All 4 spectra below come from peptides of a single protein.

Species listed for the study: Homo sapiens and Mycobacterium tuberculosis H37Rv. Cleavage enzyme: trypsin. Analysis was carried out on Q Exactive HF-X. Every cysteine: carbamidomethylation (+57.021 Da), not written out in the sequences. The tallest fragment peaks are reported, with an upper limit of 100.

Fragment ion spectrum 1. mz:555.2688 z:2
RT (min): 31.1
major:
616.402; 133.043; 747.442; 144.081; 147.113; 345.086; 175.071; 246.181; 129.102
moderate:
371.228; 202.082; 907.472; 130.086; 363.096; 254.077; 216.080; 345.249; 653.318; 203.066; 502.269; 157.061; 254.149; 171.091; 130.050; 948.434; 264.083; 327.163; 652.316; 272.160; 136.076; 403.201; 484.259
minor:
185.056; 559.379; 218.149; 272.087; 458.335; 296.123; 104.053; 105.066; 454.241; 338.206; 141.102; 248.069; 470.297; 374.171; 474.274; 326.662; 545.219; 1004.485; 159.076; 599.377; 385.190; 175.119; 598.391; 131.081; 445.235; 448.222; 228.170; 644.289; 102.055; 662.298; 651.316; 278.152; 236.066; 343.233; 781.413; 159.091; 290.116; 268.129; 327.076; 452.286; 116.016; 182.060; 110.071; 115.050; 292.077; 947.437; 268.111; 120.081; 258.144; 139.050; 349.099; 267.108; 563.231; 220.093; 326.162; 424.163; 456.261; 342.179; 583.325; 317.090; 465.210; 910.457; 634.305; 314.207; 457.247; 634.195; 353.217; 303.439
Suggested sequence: DSCMGTLVVK
Assignment confidence: 0.99
Peak labels:
147.11 y1
246.18 y2
345.25 y3
458.34 y4
559.38 y5
616.40 y6
747.44 y7
907.47 y8
454.24 y8²⁺
203.07 b2
363.10 b3
129.10 y1-H2O
130.09 y1-NH3
228.17 y2-H2O
598.39 y6-H2O
599.38 y6-NH3
445.24 y8-H2O²⁺
185.06 b2-H2O
345.09 b3-H2O
634.20 b6-H2O
175.07 a2
131.08 internal GT-CO
159.08 internal GT
248.07 internal SC
254.15 internal GTL-H2O
264.08 internal CM-CO
272.16 internal GTL
290.12 internal MGT
292.08 internal CM
314.21 internal TLV
349.10 internal CMG
371.23 internal GTLV
403.20 internal MGTL
104.05 imm. M
133.04 imm. C(cam)

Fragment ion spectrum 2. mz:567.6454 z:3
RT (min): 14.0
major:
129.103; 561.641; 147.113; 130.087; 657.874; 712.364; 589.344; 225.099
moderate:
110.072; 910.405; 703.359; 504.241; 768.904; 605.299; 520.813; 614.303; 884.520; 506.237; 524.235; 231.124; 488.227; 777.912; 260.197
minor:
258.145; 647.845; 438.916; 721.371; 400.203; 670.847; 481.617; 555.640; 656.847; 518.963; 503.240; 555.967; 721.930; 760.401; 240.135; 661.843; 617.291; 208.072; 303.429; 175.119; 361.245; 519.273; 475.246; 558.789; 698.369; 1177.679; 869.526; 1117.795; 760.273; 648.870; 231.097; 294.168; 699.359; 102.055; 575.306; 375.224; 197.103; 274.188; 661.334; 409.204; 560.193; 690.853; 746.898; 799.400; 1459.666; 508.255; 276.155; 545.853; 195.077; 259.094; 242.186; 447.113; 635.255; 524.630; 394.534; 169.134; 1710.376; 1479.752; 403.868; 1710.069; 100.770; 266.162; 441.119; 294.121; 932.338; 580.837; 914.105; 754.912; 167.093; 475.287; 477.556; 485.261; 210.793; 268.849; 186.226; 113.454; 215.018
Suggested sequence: EEKHHRPGQQITLK
Assignment confidence: 0.99
Peak labels:
147.11 y1
260.20 y2
361.25 y3
884.52 y8
520.81 y9²⁺
1177.68 y10
589.34 y10²⁺
657.87 y11²⁺
438.92 y11³⁺
481.62 y12³⁺
524.63 y13³⁺
259.09 b2
409.20 b6²⁺
614.30 b10²⁺
670.85 b11²⁺
721.37 b12²⁺
777.91 b13²⁺
129.10 y1-H2O
130.09 y1-NH3
242.19 y2-H2O
580.84 y10-NH3²⁺
648.87 y11-H2O²⁺
506.24 b4-H2O
799.40 b6-H2O
400.20 b6-H2O²⁺
605.30 b10-H2O²⁺
661.84 b11-H2O²⁺
712.36 b12-H2O²⁺
768.90 b13-H2O²⁺
102.06 a1
231.10 a2
561.64 precursor-H2O³⁺
240.14 internal EK-H2O
258.15 internal EK
266.16 internal KH
294.17 internal HR
110.07 imm. H

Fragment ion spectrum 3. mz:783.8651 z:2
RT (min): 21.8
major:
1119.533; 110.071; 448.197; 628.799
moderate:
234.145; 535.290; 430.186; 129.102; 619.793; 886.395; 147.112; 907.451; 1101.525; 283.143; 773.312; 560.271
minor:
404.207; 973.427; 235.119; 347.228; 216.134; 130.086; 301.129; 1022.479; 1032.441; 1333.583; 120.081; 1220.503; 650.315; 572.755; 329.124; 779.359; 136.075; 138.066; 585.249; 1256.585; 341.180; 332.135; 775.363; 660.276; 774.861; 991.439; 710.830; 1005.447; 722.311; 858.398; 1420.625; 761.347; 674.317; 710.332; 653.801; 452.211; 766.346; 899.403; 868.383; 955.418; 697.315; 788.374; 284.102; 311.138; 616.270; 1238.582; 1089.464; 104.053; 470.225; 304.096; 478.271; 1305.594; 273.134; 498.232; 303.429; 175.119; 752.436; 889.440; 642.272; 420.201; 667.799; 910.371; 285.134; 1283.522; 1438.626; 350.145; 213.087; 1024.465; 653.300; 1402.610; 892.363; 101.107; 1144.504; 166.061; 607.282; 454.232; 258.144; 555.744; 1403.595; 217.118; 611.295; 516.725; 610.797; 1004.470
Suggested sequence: FYHPDKEDGMLSK
Assignment confidence: 0.99
Peak labels:
147.11 y1
234.15 y2
347.23 y3
478.27 y4
535.29 y5
650.32 y6
779.36 y7
907.45 y8
454.23 y8²⁺
1022.48 y9
1119.53 y10
560.27 y10²⁺
1256.59 y11
628.80 y11²⁺
710.33 y12²⁺
311.14 b2
448.20 b3
660.28 b5
788.37 b6
1032.44 b8
516.73 b8²⁺
1089.46 b9
1220.50 b10
1333.58 b11
1420.63 b12
129.10 y1-H2O
130.09 y1-NH3
216.13 y2-H2O
217.12 y2-NH3
761.35 y7-H2O
889.44 y8-H2O
1004.47 y9-H2O
1005.45 y9-NH3
1101.53 y10-H2O
1238.58 y11-H2O
619.79 y11-H2O²⁺
430.19 b3-H2O
642.27 b5-H2O
899.40 b7-H2O
1402.61 b12-H2O
1403.60 b12-NH3
283.14 a2
420.20 a3
1305.59 a11
774.86 precursor-H2O²⁺
213.09 internal PD
235.12 internal HP
258.14 internal KE
273.13 internal YH-CO
301.13 internal YH
304.10 internal DGM
341.18 internal PDK
350.15 internal HPD
470.23 internal PDKE
585.25 internal PDKED
101.11 imm. K
104.05 imm. M
110.07 imm. H
120.08 imm. F
136.08 imm. Y
710.83 y12²⁺ isotope
775.36 precursor-H2O²⁺ isotope

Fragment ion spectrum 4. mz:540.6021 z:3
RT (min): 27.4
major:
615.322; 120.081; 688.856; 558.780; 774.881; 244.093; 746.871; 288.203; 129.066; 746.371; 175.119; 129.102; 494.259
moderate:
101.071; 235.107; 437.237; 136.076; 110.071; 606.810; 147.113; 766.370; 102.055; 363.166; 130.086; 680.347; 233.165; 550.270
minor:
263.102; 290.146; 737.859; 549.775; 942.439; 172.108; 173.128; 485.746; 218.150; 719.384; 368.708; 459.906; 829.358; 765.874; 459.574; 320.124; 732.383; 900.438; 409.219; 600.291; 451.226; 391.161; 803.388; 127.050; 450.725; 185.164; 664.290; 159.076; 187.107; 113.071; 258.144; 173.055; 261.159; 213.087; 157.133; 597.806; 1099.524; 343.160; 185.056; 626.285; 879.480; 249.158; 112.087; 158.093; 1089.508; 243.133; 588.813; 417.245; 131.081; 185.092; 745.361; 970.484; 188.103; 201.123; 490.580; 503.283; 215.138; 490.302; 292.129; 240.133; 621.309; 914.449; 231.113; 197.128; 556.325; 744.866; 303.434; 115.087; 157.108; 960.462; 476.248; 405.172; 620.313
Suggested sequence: AGDFLENHYRELR
Assignment confidence: 0.99
Peak labels:
175.12 y1
288.20 y2
417.25 y3
368.71 y5²⁺
437.24 y6²⁺
494.26 y7²⁺
558.78 y8²⁺
615.32 y9²⁺
688.86 y10²⁺
459.57 y10³⁺
746.37 y11²⁺
774.88 y12²⁺
129.07 b2
244.09 b3
391.16 b4
157.11 y1-H2O
158.09 y1-NH3
556.33 y4-NH3
719.38 y5-NH3
970.48 y7-NH3
485.75 y7-NH3²⁺
1099.52 y8-NH3
549.78 y8-H2O²⁺
550.27 y8-NH3²⁺
606.81 y9-NH3²⁺
680.35 y10-NH3²⁺
737.86 y11-NH3²⁺
765.87 y12-H2O²⁺
766.37 y12-NH3²⁺
101.07 a2
363.17 a4
173.06 internal GD
215.14 internal LE-CO
233.17 internal FL-CO
235.11 internal DF-CO
243.13 internal LE
261.16 internal FL
263.10 internal DF
320.12 internal GDF
102.06 imm. E
110.07 imm. H
112.09 imm. R-NH3
120.08 imm. F
136.08 imm. Y
459.91 y10³⁺ isotope
746.87 y11²⁺ isotope

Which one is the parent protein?
Complement C3 (C3, Q2UVX4, Bos taurus).